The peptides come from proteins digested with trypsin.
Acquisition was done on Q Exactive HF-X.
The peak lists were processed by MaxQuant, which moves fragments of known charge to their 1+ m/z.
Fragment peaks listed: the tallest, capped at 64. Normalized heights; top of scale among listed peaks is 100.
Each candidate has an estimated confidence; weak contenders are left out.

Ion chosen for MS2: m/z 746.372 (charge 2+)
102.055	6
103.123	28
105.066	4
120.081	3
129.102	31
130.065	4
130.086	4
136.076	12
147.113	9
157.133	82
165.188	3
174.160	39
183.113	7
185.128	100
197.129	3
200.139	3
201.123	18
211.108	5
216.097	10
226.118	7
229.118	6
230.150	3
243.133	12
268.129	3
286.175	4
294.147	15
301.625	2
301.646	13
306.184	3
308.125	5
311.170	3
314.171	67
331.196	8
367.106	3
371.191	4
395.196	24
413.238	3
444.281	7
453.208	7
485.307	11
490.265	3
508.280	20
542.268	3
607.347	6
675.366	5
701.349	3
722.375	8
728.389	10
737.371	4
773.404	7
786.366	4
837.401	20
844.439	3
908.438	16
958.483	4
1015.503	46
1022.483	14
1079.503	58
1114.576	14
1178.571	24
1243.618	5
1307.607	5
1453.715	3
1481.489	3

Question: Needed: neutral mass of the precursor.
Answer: 1490.729 Da, i.e. (m/z − 1.00728) × 2.

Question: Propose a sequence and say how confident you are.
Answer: ALEVGNADDVLTM(+15.99)K (confidence 99%)

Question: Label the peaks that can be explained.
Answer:
* 185.128 = b2
* 157.133 = a2
* 314.171 = b3
* 1079.503 = y10
* 1015.503 = y10-CH4SO
* 129.102 = y1-H2O
* 395.196 = y3
* 1178.571 = y11
* 837.401 = y7
* 508.280 = y4
* 201.123 = internal EV-CO
* 908.438 = y8
* 294.147 = y2
* 1114.576 = y11-CH4SO
* 1022.483 = y9
* 243.133 = internal LE
* 147.113 = y1
* 331.196 = y3-CH4SO
* 722.375 = y6
* 444.281 = y4-CH4SO
* 773.404 = y7-CH4SO
* 607.347 = y5
* 229.118 = internal EV
* 102.055 = Imm-E
* 211.108 = internal EV-H2O
* 1307.607 = y12
* 1243.618 = y12-CH4SO
* 958.483 = y9-CH4SO
* 130.086 = y1-NH3
* 737.371 = p-H2O(2+)
* 286.175 = a3
* 413.238 = b4
* 844.439 = y8-CH4SO
* 230.150 = y2-CH4SO
* 490.265 = y4-H2O

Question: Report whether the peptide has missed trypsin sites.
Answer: No.

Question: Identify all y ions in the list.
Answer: y1, y2, y3, y4, y5, y6, y7, y8, y9, y10, y11 and y12.